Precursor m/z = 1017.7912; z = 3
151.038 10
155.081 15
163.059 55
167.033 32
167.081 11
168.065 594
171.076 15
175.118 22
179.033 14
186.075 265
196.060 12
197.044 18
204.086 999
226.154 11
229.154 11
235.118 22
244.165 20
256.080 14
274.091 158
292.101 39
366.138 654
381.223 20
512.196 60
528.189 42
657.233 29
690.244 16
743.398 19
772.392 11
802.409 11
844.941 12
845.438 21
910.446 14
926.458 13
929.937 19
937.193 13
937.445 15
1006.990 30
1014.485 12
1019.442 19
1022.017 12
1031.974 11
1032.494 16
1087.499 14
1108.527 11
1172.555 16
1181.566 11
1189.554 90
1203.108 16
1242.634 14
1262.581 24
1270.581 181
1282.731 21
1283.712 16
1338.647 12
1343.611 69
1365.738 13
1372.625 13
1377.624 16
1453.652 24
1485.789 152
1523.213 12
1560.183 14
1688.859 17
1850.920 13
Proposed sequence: AEFNITLIHPK carrying about 1769 Da of N-glycan of unsettled composition
P(correct): 90%
Fragment annotation:
- ox HexNAc-2H2O, 168.065
- ox HexNAc-H2O, 186.075
- ox HexNAc, 204.086
- y2-18, 226.154
- internal-HP, 235.118
- y2, 244.165
- ox HexHexNAc, 366.138
- y3, 381.223
- ox HexHexNAcFuc, 512.196
- ox Hex2HexNAc, 528.189
- Y1^2, 743.398
- b7-17, 772.392
- Y2^2, 844.941
- Y2^2 M+1, 845.438
- Y4^2, 1006.990
- Y0, 1282.731
- Y1, 1485.789
- Y2, 1688.859
- Y3, 1850.920

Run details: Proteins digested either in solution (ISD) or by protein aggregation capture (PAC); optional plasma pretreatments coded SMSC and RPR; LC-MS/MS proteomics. The sample was digested using trypsin. Fragmentation used: HCD.